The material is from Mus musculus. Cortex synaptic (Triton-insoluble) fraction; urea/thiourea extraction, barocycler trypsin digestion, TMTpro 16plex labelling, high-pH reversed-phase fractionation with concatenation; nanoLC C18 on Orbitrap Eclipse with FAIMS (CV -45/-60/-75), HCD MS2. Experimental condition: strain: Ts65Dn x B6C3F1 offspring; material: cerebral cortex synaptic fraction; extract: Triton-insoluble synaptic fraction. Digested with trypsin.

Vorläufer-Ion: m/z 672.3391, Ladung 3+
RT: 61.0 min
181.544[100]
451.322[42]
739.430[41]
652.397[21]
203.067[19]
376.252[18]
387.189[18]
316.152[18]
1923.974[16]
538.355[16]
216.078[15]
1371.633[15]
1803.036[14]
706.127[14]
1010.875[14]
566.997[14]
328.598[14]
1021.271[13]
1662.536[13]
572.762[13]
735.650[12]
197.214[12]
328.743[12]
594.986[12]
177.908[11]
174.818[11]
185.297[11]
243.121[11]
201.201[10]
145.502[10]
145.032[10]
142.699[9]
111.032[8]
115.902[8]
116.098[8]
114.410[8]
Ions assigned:
mz,ion
451.322,y1
538.355,y2
652.397,y3
739.430,y4
203.067,b2
316.152,b3
387.189,b4
Plausible peptides: {"SDIAAAQQSGM[Oxidation]SLSNSK[TMTpro]": "90%"}
Chemical formula: C75[13C]7H140N22[15N]2O32S
Mass error: -0.3 ppm
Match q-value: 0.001
Protein: Septin 8 (Septin8, B1AQZ0)
Residues the ladder does not order: S1-D2, A5-L13